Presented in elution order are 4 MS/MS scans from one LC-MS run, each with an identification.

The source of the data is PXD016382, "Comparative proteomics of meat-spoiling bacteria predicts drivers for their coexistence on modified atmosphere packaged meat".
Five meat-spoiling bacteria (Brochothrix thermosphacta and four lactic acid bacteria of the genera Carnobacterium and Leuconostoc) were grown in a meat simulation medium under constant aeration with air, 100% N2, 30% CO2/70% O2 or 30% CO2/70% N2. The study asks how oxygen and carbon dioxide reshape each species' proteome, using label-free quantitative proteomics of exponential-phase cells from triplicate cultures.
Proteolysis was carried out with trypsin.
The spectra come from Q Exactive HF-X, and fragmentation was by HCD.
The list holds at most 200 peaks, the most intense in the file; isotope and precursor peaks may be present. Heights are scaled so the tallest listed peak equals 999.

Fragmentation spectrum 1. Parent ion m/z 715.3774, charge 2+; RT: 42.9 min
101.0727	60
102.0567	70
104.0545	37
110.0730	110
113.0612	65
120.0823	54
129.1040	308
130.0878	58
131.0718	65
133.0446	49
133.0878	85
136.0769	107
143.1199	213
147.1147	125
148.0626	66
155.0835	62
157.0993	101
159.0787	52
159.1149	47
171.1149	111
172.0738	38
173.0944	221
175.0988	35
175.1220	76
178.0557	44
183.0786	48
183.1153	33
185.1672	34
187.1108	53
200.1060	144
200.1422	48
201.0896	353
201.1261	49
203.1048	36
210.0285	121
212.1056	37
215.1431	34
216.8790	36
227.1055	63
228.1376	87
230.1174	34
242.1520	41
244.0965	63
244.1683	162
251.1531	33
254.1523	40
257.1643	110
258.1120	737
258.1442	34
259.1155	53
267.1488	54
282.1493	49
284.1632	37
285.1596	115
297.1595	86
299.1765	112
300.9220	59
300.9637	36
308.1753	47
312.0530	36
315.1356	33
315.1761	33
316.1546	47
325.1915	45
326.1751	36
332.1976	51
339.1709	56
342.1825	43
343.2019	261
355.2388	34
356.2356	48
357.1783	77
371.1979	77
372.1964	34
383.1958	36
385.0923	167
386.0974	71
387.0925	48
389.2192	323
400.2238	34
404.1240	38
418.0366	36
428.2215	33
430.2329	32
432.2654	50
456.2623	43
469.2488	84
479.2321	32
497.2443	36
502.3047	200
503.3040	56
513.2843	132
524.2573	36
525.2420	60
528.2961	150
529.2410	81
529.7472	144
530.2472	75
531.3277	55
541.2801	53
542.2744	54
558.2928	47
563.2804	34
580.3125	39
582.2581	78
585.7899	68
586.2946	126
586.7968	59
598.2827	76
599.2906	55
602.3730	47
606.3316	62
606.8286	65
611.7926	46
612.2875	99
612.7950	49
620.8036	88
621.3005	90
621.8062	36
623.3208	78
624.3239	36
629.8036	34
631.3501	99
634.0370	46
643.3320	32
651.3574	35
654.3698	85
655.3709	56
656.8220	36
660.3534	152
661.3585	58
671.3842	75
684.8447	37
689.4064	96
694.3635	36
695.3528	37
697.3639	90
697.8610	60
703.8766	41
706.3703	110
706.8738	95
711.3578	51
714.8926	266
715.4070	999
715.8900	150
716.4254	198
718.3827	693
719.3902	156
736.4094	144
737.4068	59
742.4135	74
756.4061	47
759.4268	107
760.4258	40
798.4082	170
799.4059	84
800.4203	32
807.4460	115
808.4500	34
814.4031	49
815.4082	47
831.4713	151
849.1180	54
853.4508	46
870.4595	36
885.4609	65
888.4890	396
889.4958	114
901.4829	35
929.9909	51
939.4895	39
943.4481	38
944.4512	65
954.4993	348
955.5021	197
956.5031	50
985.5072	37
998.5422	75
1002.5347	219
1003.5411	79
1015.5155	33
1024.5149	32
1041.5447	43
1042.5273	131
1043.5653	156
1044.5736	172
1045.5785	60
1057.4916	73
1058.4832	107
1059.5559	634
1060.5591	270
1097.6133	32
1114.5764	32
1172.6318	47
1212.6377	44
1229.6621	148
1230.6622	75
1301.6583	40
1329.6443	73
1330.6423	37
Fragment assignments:
147.11  y1
332.20  y3
389.22  y4
502.30  y5
631.35  y6
718.38  y7
831.47  y8
888.49  y9
1002.53  y10
1059.56  y11
1172.63  y12
1229.66  y13
201.09  b2
258.11  b3
371.20  b4
428.22  b5
129.10  y1-H2O
130.09  y1-NH3
257.16  y2-H2O
372.20  y4-NH3
985.51  y10-NH3
1042.53  y11-NH3
1212.64  y13-NH3
606.33  y13-H2O++
606.83  y13-NH3++
183.08  b2-H2O
524.26  b6-H2O
525.24  b6-NH3
582.26  b7-NH3
694.36  b8-H2O
1024.51  b11-NH3
173.09  a2
230.12  a3
343.20  a4
400.22  a5
706.37  precursor-H2O++
228.14  GLG internal
285.16  LGN internal
342.18  GLGN internal
101.07  immonium Q
102.06  immonium E
259.12  b3 13C
503.30  y5 13C
706.87  precursor-H2O++ 13C
719.39  y7 13C
889.50  y9 13C
1003.54  y10 13C
1060.56  y11 13C
1230.66  y13 13C
Possible identities: {"AEGLGNGISELGGQK": "firm, 99%"}
Elemental formula: C59H100N18O23
Share of listed intensity explained: 39%
From protein: N-acetylglucosamine-6-phosphate deacetylase (nagA, A0AB35G2M3)
Order not fixed by the main ion series: A1-E2, G13-Q14

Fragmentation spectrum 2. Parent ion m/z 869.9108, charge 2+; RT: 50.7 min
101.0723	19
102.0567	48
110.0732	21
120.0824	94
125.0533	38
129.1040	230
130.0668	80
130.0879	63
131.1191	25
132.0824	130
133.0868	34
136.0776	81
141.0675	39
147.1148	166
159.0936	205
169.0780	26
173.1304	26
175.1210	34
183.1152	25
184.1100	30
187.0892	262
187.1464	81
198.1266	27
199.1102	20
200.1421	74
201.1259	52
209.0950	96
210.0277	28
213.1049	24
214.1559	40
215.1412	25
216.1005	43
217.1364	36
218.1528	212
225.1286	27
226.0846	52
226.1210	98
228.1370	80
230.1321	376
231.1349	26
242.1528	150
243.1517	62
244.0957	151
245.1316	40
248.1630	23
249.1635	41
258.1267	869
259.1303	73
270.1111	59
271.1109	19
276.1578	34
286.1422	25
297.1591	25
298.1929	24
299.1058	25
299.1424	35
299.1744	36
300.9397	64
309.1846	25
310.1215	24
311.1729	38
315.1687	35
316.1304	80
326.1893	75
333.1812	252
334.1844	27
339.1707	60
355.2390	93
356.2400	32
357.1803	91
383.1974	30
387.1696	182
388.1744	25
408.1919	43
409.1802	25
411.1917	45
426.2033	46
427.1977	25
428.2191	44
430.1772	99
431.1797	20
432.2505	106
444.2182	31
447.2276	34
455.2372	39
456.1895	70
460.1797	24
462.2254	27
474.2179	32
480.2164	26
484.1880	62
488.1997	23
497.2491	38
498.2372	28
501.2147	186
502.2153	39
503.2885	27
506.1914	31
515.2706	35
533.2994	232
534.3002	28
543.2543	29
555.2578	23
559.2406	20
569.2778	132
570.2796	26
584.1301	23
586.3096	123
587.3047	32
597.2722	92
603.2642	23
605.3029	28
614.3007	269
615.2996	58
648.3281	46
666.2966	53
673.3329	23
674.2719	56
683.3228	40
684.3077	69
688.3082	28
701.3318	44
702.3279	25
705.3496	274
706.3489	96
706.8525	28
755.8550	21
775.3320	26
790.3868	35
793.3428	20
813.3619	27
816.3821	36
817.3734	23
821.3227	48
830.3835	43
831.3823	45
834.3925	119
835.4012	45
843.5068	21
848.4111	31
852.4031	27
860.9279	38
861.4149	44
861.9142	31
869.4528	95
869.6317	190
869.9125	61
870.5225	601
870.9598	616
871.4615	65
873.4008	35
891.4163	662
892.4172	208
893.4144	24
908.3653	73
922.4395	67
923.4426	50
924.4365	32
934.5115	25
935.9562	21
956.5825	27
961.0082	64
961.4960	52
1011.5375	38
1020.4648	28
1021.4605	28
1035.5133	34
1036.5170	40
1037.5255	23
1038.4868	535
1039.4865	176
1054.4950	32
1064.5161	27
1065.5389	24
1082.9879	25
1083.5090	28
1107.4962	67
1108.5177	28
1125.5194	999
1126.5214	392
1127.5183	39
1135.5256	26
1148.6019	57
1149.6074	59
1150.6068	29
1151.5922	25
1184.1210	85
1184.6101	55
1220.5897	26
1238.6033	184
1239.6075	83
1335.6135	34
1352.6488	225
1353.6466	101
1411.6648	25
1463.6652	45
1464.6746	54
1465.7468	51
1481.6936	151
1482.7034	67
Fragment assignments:
147.11  y1
218.15  y2
333.18  y3
432.25  y4
533.30  y5
648.33  y6
705.35  y7
834.39  y8
891.42  y9
1038.49  y10
1125.52  y11
1238.60  y12
1352.65  y13
1481.69  y14
258.13  b2
387.17  b3
501.21  b4
614.30  b5
701.33  b6
848.41  b7
129.10  y1-H2O
130.09  y1-NH3
200.14  y2-H2O
201.13  y2-NH3
315.17  y3-H2O
816.38  y8-H2O
817.37  y8-NH3
873.40  y9-H2O
1021.46  y10-NH3
1220.59  y12-H2O
1335.61  y13-NH3
1464.67  y14-NH3
484.19  b4-NH3
597.27  b5-NH3
683.32  b6-H2O
684.31  b6-NH3
831.38  b7-NH3
230.13  a2
586.31  a5
869.91  precursor++
216.10  EN-CO internal
226.08  EN-H2O internal
228.14  NL internal
244.10  EN internal
286.14  VDA internal
316.13  WE internal
339.17  ENL-H2O internal
357.18  ENL internal
430.18  WEN internal
431.18  DTVD internal
102.06  immonium E
120.08  immonium F
159.09  immonium W
231.13  a2 13C
259.13  b2 13C
334.18  y3 13C
388.17  b3 13C
502.22  b4 13C
534.30  y5 13C
615.30  b5 13C
706.35  y7 13C
835.40  y8 13C
892.42  y9 13C
893.41  y9 13C2
1039.49  y10 13C
1126.52  y11 13C
1127.52  y11 13C2
1239.61  y12 13C
1353.65  y13 13C
1482.70  y14 13C
Possible identities: {"AWENLSFGEGDTVDAK": "firm, 99%"}
Elemental formula: C76H111N19O28
Share of listed intensity explained: 59%
From protein: 30S ribosomal protein S1 (rpsA, A0AB35G0T7)
Order not fixed by the main ion series: A1-W2

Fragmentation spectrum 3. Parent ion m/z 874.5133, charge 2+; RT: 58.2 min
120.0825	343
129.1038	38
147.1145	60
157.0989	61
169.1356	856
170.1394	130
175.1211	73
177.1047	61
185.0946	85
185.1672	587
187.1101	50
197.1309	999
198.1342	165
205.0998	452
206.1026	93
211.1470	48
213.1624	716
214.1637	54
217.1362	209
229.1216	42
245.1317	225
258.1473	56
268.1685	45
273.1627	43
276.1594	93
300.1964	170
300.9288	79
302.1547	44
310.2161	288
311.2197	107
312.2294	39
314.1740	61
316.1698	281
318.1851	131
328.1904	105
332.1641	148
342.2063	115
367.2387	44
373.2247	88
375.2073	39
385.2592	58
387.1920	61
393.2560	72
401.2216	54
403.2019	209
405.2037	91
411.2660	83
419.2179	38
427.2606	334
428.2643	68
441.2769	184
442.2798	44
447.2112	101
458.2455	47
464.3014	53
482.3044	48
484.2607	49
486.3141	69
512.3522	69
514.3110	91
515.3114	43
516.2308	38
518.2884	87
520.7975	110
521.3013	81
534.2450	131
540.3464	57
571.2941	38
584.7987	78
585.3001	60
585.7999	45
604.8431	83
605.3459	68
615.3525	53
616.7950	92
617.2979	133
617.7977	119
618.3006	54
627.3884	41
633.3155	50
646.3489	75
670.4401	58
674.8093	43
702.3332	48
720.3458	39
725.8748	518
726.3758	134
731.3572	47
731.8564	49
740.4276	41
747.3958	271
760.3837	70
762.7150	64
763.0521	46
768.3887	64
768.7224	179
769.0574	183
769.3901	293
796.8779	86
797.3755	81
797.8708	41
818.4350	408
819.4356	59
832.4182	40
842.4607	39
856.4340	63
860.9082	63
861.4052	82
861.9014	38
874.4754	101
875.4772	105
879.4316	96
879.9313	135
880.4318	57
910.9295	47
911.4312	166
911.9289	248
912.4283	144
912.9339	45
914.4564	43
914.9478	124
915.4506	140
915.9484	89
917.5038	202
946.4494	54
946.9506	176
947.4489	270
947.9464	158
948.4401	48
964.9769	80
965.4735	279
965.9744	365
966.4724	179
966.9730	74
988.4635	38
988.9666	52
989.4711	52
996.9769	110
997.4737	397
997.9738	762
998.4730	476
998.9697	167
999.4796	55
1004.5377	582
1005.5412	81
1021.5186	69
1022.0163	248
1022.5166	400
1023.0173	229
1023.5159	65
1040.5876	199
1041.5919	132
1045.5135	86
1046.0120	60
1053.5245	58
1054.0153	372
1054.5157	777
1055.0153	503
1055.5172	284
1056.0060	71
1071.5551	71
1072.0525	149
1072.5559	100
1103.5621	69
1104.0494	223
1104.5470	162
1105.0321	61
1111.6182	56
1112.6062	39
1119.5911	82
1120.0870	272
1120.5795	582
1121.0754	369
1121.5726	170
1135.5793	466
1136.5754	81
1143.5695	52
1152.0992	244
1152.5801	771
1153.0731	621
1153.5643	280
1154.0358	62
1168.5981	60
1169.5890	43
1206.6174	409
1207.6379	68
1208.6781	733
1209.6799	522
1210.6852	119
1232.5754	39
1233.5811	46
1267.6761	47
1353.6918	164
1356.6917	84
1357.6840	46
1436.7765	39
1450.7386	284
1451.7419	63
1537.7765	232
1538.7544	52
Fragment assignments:
175.12  y1
385.26  y3
1040.59  y10
520.80  y10++
1111.62  y11
1208.68  y12
604.84  y12++
213.16  b2
312.23  b3
427.26  b4
540.35  b5
185.17  a2
512.35  a5
214.16  b2 13C
428.26  b4 13C
521.30  y10++ 13C
605.35  y12++ 13C
1041.59  y10 13C
1209.68  y12 13C
1210.69  y12 13C2
Possible identities: {"IVVDLPAPTGDLTAPLR": "good, 90%"}
Elemental formula: C79H134N20O24
Share of listed intensity explained: 13%
Order not fixed by the main ion series: I1-V2, P8-A14, P15-L16
Further peaks fit a co-eluting peptide: IVSPFAMSVATQLEEK, 2+, precursor 875.47. Ions: y1 147.11, y2 276.16, b3 300.20, y3 405.20, y4 518.29, y5 646.35, y6 747.40, y7 818.44, y8 917.50, y9 1004.54, y10 1135.58, y11 1206.62, y12 1353.69, y13 1450.74, y14 1537.78

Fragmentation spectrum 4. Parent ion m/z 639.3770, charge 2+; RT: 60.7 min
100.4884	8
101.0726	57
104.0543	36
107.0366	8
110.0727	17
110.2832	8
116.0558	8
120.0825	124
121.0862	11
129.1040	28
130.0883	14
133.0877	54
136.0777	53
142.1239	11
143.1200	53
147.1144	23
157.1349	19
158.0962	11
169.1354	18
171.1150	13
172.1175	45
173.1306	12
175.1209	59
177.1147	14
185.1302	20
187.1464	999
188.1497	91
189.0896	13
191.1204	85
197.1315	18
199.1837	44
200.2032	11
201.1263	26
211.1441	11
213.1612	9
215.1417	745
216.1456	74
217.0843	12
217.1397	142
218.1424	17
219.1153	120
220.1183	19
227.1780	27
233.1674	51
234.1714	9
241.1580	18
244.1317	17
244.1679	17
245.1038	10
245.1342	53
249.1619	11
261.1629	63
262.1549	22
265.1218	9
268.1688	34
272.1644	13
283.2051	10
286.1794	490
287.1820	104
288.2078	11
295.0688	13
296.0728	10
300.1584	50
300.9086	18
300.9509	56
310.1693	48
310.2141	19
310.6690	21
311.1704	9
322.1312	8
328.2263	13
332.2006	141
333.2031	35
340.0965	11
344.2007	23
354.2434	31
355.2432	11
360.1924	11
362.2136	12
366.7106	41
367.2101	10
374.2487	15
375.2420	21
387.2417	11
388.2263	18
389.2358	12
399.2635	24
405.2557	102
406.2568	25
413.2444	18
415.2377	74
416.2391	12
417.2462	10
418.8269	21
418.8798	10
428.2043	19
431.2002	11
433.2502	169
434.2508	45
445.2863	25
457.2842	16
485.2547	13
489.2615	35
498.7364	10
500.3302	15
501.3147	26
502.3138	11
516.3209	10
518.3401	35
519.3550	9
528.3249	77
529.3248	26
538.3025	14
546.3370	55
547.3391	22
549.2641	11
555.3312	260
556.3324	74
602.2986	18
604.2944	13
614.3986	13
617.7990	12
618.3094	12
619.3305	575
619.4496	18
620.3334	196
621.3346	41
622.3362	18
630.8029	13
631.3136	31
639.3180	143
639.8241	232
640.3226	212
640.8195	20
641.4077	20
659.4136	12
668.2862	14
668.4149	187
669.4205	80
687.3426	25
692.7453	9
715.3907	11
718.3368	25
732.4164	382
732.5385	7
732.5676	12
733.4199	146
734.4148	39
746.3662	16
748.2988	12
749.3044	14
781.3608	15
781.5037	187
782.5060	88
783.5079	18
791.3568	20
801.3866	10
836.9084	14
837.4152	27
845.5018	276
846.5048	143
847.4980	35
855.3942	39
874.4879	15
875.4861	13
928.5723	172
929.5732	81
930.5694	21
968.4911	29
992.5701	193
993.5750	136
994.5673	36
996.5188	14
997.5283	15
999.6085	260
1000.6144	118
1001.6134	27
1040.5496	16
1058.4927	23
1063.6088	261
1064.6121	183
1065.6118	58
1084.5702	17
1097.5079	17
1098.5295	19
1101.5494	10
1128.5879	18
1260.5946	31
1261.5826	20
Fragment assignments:
175.12  y1
262.15  y2
375.24  y3
619.33  y5
310.17  y5++
732.42  y6
366.71  y6++
845.50  y7
992.57  y8
1063.61  y9
215.14  b2
286.18  b3
433.25  b4
546.34  b5
158.10  y1-NH3
555.33  y5-CH4SO
602.30  y5-NH3
668.41  y6-CH4SO
715.39  y6-NH3
781.50  y7-CH4SO
928.57  y8-CH4SO
999.61  y9-CH4SO
197.13  b2-H2O
268.17  b3-H2O
415.24  b4-H2O
528.32  b5-H2O
641.41  b6-H2O
187.15  a2
405.26  a4
518.34  a5
157.13  LA-CO internal
173.13  LS-CO internal
185.13  LA internal
191.12  AF-CO internal
199.18  IL-CO internal
201.13  LS internal
219.12  AF internal
227.18  IL internal
233.17  FI-CO internal
261.16  FI internal
332.20  LAF internal
374.25  FIL internal
445.29  LAFI internal
104.05  immonium M
120.08  immonium F
121.09  immonium F 13C
188.15  a2 13C
216.15  b2 13C
220.12  AF internal 13C
234.17  FI-CO internal 13C
287.18  b3 13C
310.67  y5++ 13C
311.17  y5++ 13C2
333.20  LAF internal 13C
367.21  y6++ 13C
406.26  a4 13C
416.24  b4-H2O 13C
434.25  b4 13C
529.32  b5-H2O 13C
547.34  b5 13C
556.33  y5-CH4SO 13C
620.33  y5 13C
621.33  y5 13C2
622.34  y5 13C3
669.42  y6-CH4SO 13C
733.42  y6 13C
782.51  y7-CH4SO 13C
783.51  y7-CH4SO 13C2
846.50  y7 13C
929.57  y8-CH4SO 13C
930.57  y8-CH4SO 13C2
993.58  y8 13C
1000.61  y9-CH4SO 13C
1001.61  y9-CH4SO 13C2
1064.61  y9 13C
1065.61  y9 13C2
Possible identities: {"TLAFILPM(+15.99)LSR": "firm, 99%"}
Elemental formula: C59H100N14O15S
Share of listed intensity explained: 75%
Order not fixed by the main ion series: T1-L2, P7-M8
Further peaks fit a co-eluting peptide: MLADIIYELHNDAGWR, 3+, precursor 639.66. Ions: b2 245.13, b4 431.20, y4 489.26, y5 604.29, y6 718.34, y7 855.39, y10 1260.59